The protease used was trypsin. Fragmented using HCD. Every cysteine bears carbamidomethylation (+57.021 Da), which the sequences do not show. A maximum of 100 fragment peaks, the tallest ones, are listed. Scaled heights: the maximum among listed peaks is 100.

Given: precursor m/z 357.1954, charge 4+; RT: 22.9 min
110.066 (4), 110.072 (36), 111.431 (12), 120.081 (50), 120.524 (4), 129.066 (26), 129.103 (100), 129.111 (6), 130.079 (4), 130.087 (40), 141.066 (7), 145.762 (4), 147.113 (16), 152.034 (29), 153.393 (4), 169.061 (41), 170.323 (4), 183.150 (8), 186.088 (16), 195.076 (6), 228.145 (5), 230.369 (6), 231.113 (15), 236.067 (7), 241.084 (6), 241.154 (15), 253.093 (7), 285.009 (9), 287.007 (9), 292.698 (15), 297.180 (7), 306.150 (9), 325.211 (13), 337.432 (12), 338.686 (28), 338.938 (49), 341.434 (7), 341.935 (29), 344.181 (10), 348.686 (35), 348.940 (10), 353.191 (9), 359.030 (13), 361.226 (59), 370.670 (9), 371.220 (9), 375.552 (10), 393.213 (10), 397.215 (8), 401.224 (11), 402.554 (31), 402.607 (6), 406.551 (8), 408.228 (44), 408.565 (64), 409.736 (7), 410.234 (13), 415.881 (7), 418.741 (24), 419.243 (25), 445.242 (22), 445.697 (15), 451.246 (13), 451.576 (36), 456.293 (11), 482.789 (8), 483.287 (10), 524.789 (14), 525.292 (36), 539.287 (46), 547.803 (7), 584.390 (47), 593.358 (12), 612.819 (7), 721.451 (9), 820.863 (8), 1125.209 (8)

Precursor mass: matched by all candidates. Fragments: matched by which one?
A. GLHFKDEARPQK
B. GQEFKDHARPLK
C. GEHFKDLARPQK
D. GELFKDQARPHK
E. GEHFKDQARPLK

The answer is B. Matched b and y ions stand at 1 for A, 10 for B, 1 for C, 1 for D and 3 for E.

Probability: 99%
Peak annotations: 147.113 [y1+]; 584.390 [y5+]; 292.698 [y5++]; 721.451 [y6+]; 361.226 [y6++]; 241.154 [y6+++]; 418.741 [y7++]; 482.789 [y8++]; 371.220 [y9+++]; 186.088 [b2+]; 129.103 [y1-H2O+]; 130.087 [y1-NH3+]; 409.736 [y7-H2O++]; 169.061 [b2-NH3+]; 110.072 [Imm-H]; 120.081 [Imm-F]; 419.243 [y7++ isotope]